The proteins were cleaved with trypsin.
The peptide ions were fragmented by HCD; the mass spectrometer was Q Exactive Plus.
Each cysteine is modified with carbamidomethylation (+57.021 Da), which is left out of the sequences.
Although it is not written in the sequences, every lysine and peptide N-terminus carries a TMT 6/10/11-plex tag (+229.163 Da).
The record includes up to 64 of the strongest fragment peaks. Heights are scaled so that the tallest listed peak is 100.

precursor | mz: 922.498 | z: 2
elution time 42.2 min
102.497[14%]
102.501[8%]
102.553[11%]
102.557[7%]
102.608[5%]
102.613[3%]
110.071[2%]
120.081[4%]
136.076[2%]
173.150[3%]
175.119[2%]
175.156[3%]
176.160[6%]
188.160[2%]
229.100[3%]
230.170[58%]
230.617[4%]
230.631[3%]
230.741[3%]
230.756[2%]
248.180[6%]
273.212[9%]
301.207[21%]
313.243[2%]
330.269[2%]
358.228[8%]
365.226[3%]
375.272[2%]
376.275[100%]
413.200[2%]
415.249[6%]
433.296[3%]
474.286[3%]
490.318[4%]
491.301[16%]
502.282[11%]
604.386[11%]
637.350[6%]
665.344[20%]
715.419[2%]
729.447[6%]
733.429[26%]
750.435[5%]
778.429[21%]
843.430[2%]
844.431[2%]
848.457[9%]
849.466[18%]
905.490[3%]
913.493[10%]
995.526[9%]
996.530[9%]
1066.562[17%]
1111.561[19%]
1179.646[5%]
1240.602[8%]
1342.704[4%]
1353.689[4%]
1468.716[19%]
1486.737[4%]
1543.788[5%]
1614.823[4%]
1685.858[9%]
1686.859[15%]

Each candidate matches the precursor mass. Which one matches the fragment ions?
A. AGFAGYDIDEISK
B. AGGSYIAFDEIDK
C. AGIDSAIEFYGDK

AGGSYIAFDEIDK, candidate B.

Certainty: 99%
Assignments: 376.28 -> y1 | 491.30 -> y2 | 604.39 -> y3 | 733.43 -> y4 | 848.46 -> y5 | 995.53 -> y6 | 1066.56 -> y7 | 1179.65 -> y8 | 1342.70 -> y9 | 1543.79 -> y12 | 301.21 -> b1 | 358.23 -> b2 | 415.25 -> b3 | 502.28 -> b4 | 665.34 -> b5 | 778.43 -> b6 | 849.47 -> b7 | 996.53 -> b8 | 1111.56 -> b9 | 1240.60 -> b10 | 1353.69 -> b11 | 1468.72 -> b12 | 715.42 -> y4-H2O | 273.21 -> a1 | 474.29 -> a4 | 637.35 -> a5 | 750.44 -> a6 | 913.49 -> precursor-H2O^2 | 120.08 -> imm(F) | 136.08 -> imm(Y) | 230.17 -> intact tag